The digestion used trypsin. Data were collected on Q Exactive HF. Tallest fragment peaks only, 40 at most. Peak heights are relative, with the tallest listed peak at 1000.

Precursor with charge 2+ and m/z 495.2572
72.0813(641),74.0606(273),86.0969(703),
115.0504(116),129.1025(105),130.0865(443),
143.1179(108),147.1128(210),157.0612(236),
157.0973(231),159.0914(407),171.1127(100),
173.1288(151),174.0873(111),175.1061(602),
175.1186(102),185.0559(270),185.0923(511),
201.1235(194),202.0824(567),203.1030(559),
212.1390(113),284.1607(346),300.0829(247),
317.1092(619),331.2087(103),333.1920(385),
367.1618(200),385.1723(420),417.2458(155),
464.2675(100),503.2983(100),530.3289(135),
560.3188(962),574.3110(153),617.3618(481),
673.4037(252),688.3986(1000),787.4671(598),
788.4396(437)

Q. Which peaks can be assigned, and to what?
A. 147.11 y(1), 333.19 y(2), 503.30 y(4), 560.32 y(5), 673.40 y(6), 202.08 b(2), 317.11 b(3), 129.10 y(1)-H2O, 130.09 y(1)-NH3, 185.06 b(2)-NH3, 300.08 b(3)-NH3, 174.09 a(2), 115.05 internal-GG, 143.12 internal-IG-CO, 171.11 internal-IG, 86.10 imm. L/I, 159.09 imm. W

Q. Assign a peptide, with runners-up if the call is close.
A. SNDIGGLWK
ID confidence: 99%
Another precursor seems to contribute: TTVASLLER/2 at m/z 495.29, with 175.12 y(1), 203.10 b(2), 417.25 y(3), 530.33 y(4), 617.36 y(5), 688.40 y(6), 787.47 y(7)